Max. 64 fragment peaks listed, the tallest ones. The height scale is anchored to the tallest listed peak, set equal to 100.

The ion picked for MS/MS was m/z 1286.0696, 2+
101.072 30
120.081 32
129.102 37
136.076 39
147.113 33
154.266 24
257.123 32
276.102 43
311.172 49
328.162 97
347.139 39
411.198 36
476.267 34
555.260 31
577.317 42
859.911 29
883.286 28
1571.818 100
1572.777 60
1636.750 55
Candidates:
* GAQAM[+15.9949]QFGQPLVFDM[+15.9949]AYENYMK: 0.60
* none of these: 0.40
Measured neutral mass: 2570.125 Da
Marked peaks: 101.072 a2; 120.081 Imm-F; 129.102 y1-H2O; 136.076 Imm-Y; 147.113 y1; 257.123 b3; 276.102 internal-M[+15.9949]Q; 328.162 b4; 347.139 internal-QAM[+15.9949]; 411.198 b5-CH4SO; 555.260 y4; 1636.750 y13

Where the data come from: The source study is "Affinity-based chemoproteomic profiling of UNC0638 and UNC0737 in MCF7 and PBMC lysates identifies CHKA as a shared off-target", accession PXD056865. Taxon: Homo sapiens. Affinity-based chemoproteomics was used to find protein targets of the G9a/GLP inhibitor UNC0638 and its inactive control UNC0737. A biotinylated UNC0638 analogue on streptavidin beads enriched binders from MCF7 or PBMC lysates pre-incubated with DMSO, UNC0638 or UNC0737 as competitors. Sample conditions: strain: MCF7; material: whole cell lysate; extract: affinity pull-down on immobilised UNC0965 (biotinylated UNC0638). Proteins were proteolysed with trypsin. Spectrometer: Q Exactive. Note that fragments of known charge are reported as if singly charged.